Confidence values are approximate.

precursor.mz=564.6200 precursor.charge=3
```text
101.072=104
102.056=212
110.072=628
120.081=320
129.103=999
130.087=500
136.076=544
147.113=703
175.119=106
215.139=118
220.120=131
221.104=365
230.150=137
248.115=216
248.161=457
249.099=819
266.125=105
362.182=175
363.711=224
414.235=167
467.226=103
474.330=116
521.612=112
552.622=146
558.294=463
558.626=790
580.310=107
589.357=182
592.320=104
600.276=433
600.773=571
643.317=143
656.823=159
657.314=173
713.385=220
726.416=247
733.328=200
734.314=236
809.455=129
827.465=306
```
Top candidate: QHLENELTHDIITK via the M+1 peak [very likely, 90%]
Formula: C73H119N21O25; Calculated mass: 1689.8686 Da; Source protein: Alpha-1-antitrypsin (SERPINA1, P01009); Species: Homo sapiens; Residues whose order the peaks leave open: L3-E4, N5-L7
Annotation: a1 (101.072), Imm-E (102.056), Imm-H (110.072), y1-18 (129.103), y1-17 (130.087), y1 (147.113), internal LT (215.139), y2-18 (230.150), b2-18 (248.115), y2 (248.161), b2-17 (249.099), b2 (266.125), b3-17 (362.182), y6^2+ (363.711), y7^2+ (414.235), internal LTHD (467.226), y4 (474.330), y13^3+ (521.612), prec-18^3+ (558.294), prec-17^3+ (558.626), y5 (589.357), y10^2+ (592.320), b10-18^2+ (600.276), b10-17^2+ (600.773), b11-18^2+ (656.823), b11-17^2+ (657.314), y12^2+ (713.385), y6 (726.416), b6-18 (733.328), b6-17 (734.314), y7-18 (809.455), y7 (827.465)

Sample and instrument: Species sampled: Homo sapiens. Conditions of this sample: material: blood plasma; clinical group: obesity; extract: undepleted plasma digest. The data were collected using HCD fragmentation.